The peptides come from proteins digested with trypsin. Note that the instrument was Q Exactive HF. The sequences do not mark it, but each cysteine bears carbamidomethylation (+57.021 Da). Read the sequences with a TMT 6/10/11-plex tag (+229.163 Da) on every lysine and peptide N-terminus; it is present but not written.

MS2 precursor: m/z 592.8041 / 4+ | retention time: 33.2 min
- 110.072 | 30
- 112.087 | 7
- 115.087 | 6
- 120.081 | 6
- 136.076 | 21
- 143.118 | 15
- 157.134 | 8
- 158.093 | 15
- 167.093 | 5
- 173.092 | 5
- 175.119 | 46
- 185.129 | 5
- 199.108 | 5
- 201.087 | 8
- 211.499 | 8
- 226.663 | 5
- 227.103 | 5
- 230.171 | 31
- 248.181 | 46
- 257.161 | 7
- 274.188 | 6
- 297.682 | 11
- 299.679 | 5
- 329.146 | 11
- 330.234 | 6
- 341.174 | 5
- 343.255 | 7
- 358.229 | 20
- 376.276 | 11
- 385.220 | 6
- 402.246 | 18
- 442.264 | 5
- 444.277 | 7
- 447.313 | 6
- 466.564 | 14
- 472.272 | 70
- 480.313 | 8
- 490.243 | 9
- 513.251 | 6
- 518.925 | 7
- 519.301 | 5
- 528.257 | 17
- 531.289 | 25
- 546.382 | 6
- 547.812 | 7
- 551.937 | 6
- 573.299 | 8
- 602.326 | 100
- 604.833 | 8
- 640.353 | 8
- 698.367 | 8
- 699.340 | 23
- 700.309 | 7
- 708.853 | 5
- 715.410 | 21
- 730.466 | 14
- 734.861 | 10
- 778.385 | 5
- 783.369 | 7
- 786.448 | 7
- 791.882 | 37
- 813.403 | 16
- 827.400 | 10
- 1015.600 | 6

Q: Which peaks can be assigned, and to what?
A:
y1	175.119
y2	274.188
y3	402.246
y4	531.289
y5	602.326
y6	715.410
y7	786.448
b1	358.229
b2	472.272
b4	698.367
b7^2+	573.299
b9^2+	699.340
b9^3+	466.564
b10^2+	734.861
b10^3+	490.243
b11^2+	791.882
b11^3+	528.257
b12^2+	827.400
b12^3+	551.937
y1-17	158.093
y2-17	257.161
y3-17	385.220
b11-17^2+	783.369
a1	330.234
a2	444.277
int(AI-28)	157.134
int(AE-28)	173.092
int(AI)	185.129
int(PE-28)	199.108
int(AE)	201.087
int(PE)	227.103
int(AEQ)	329.146
imm(H)	110.072
imm(R-17)	112.087
imm(Y)	136.076
intact tag	230.171

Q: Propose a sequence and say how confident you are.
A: QNPEQYRHDANAIAEQVR
ID confidence: 99%